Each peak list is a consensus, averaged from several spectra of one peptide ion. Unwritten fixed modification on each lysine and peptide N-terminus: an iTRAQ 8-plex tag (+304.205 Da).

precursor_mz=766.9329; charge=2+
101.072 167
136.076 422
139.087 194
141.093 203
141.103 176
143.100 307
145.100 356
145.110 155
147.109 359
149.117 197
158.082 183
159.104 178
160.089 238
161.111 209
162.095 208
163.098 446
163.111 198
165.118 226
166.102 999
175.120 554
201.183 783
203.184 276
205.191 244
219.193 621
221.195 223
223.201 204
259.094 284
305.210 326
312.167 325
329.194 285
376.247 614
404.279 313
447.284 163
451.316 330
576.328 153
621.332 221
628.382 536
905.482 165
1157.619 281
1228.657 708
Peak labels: 175.120 -> y1+, 329.194 -> y3+, 628.382 -> y6+, 1157.619 -> y11+, 376.247 -> b1+, 447.284 -> b2+, 576.328 -> b3+, 905.482 -> b6+, 312.167 -> y3-NH3+, 305.210 -> intact tag
Match: AAETIDVSLPGR (confidence 99%)
Mods: only the fixed ones; Formula: C59[13C]7H113N18[15N]O22; Calculated monoisotopic mass: 1531.8513 Da; Intensity explained: 26%; Backbone bonds with an ion: 6 of 11; Organism: Escherichia coli; Order not shown by the fragments: T4-D6, V7-L9, P10-G11

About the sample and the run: Sample: Escherichia coli. The spectra were recorded with HCD fragmentation.